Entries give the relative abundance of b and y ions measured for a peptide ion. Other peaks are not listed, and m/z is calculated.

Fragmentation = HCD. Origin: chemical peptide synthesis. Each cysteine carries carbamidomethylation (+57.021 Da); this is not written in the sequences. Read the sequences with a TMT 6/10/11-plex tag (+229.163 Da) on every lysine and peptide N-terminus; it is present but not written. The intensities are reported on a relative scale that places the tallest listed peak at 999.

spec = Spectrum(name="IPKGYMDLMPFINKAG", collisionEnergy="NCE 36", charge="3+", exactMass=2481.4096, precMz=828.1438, mz=[343.254,427.797,488.295,504.334,509.328,574.849,618.377,632.362,688.904,731.461,754.424,802.951,876.485,878.530,975.582,1070.589,1106.623,1219.707,1263.717,1376.801,1507.842], i=[360,30,60,60,40,50,200,999,440,110,330,30,50,70,500,230,80,60,60,40,40], assignment=["b1","b4^2","y7^2","y3","b5^2","b6^2","y4","b7^2","b8^2","y5","b9^2","b10^2","b11^2","y6","y7","y15^2","y8","y9","b7","b8","b9"])

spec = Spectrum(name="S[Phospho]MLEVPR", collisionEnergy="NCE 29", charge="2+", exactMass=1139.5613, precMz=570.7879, mz=[175.119,272.172,371.240,397.169,500.283,528.209,641.293,744.407,770.336,869.404], i=[280,739,999,300,210,40,150,250,490,370], assignment=["y1","y2","y3","b1","y4","b2","b3","y6","b4","b5"])

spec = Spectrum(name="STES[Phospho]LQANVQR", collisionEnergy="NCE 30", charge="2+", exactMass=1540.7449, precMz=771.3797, mz=[175.119,303.178,317.202,402.246,418.250,516.289,547.292,587.326,715.385,828.469,955.434,995.467,1140.514,1239.582,1367.641], i=[999,290,529,200,280,390,529,470,360,789,170,120,80,80,160], assignment=["y1","y2","b1","y3","b2","y4","b3","y5","y6","y7","b6","y8","b8","b9","b10"])

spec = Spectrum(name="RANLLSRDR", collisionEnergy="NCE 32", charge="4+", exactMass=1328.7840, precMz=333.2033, mz=[175.119,193.639,267.143,286.179,290.146,323.685,342.721,380.227,385.898,399.263,437.249,472.767], i=[999,220,300,609,270,370,270,200,80,90,100,220], assignment=["y1","b1^2","y4^2","b3^2","y2","y5^2","b4^2","y6^2","b8^3","b5^2","y7^2","y8^2"])

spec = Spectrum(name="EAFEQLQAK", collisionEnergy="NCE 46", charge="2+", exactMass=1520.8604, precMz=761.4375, mz=[359.213,376.276,430.250,447.313,575.371,577.318,688.456,706.361,834.419,947.504], i=[999,270,759,210,100,440,70,450,270,40], assignment=["b1","y1","b2","y2","y3","b3","y4","b4","b5","b6"])

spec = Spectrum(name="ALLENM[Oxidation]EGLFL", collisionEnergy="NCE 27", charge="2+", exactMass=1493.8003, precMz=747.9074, mz=[279.170,301.207,392.254,414.291,449.276,527.375,578.318,656.418,770.461,917.496,1046.539,1103.560,1216.645], i=[999,19,19,92,19,222,19,259,259,222,185,888,943], assignment=["y2","b1","y3","b2","y4","b3","y5","b4","b5","b6","b7","b8","b9"])

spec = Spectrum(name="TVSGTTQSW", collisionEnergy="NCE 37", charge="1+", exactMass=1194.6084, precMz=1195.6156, mz=[205.097,292.129,331.218,430.286,517.318,574.340,675.387,776.435,904.494,991.526], i=[40,40,999,629,490,440,450,220,190,70], assignment=["y1","y2","b1","b2","b3","b4","b5","b6","b7","b8"])

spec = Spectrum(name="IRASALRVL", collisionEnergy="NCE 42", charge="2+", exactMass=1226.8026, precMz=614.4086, mz=[132.102,231.170,329.216,343.254,364.734,365.235,387.271,421.276,443.285,499.327,548.861,570.393,571.393,657.424,658.425,728.462,729.462,841.546,885.563], i=[154,292,61,246,169,31,108,215,92,999,230,46,92,61,169,200,430,369,61], assignment=["y1","y2","b4^2","b1","b5^2","y7^2","y3","b6^2","y8^2","b7^2","b8^2","b3","y5","b4","y6","b5","y7","b6","y8"])

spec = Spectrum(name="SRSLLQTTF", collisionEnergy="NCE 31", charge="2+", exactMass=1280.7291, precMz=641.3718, mz=[166.086,267.134,317.202,337.213,368.182,393.755,457.785,473.303,496.240,508.309,558.832,560.335,673.419,786.503,914.562,965.541,1015.610,1116.657], i=[190,330,20,60,50,120,629,50,30,659,999,30,70,220,330,20,150,50], assignment=["y1","y2","b1","b4^2","y3","b5^2","b6^2","b2","y4","b7^2","b8^2","b3","b4","b5","b6","y8","b7","b8"])

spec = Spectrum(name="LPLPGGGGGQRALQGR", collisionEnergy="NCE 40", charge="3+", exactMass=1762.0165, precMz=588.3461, mz=[175.119,232.140,343.254,360.199,440.307,443.254,471.765,473.283,500.276,528.786,544.320,553.391,557.297,605.824,610.359,645.878,662.366,707.465,710.892,764.487,766.449,794.960,821.508,878.530,935.551,1056.566,1113.587,1210.640,1219.711], i=[140,60,649,60,90,10,10,50,10,20,130,350,50,739,30,20,100,20,999,20,20,40,10,10,10,20,20,120,10], assignment=["y1","y2","b1","y3","b2","y8^2","y9^2","y4","y10^2","y11^2","y5","b3","y12^2","y13^2","b11^2","b12^2","y14^2","b5","y15^2","b6","b14^2","b15^2","b7","b8","b9","y11","y12","y13","b11"])

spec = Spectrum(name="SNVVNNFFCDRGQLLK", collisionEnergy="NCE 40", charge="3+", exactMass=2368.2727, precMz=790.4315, mz=[317.202,376.276,431.245,472.316,489.360,529.830,530.314,602.444,609.845,629.382,683.379,730.502,743.425,756.913,787.524,791.885,813.935,820.396,857.468,870.956,884.425,920.490,940.967,943.625,970.025,997.509,1004.536,1027.046,1058.652,1151.605,1218.683,1311.635,1365.751,1426.662,1512.819,1582.763,1626.862,1740.905], i=[380,999,879,410,500,40,969,270,40,559,40,60,400,40,430,30,50,20,430,130,60,90,60,110,40,40,190,30,30,80,40,20,50,70,40,20,20,50], assignment=["b1","y1","b2","y6^2","y2","y7^2","b3","y3","y8^2","b4","y9^2","y4","b5","y10^2","y5","b11^2","y11^2","b12^2","b6","y12^2","b13^2","y13^2","b14^2","y6","y14^2","b15^2","b7","y15^2","y7","b8","y8","b9","y9","b10","y10","b11","y11","y12"])

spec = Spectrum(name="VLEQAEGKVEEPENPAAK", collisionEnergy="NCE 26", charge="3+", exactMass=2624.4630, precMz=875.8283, mz=[329.239,376.276,478.274,571.365,615.403,657.395,706.929,729.446,771.451,835.480,835.972,863.991,899.504,928.512,949.020,955.541,956.525,964.030,1006.041,1028.060,1084.584,1092.581], i=[143,143,71,71,285,143,285,143,357,71,999,285,71,71,214,357,143,71,285,71,71,71], assignment=["b1","y1","y7^2","b3","y4","b8^2","b9^2","y5","b10^2","y11^2","b11^2","y12^2","b6","y13^2","b13^2","y7","b7","y14^2","b14^2","y15^2","y8","y16^2"])

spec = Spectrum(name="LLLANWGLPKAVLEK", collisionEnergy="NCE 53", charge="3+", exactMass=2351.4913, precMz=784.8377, mz=[343.254,376.276,456.338,505.318,569.422,618.402,621.913,640.460,717.471,754.502,788.508,940.582,997.603,1110.687], i=[999,220,729,90,380,110,20,230,50,150,60,20,40,10], assignment=["b1","y1","b2","y2","b3","y3","y7^2","b4","y4","b5","y5","b6","b7","b8"])

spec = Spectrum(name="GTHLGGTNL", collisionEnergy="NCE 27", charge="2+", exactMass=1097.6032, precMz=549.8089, mz=[246.145,319.695,347.193,348.206,376.716,388.239,427.240,461.235,484.262,525.298,574.320,638.382,695.404,711.378,752.425,853.473], i=[130,60,50,90,200,30,400,100,999,320,90,290,110,10,90,100], assignment=["y2","b4^2","y3","b5^2","b6^2","b2","b7^2","y5","b8^2","b3","y6","b4","b5","y7","b6","b7"])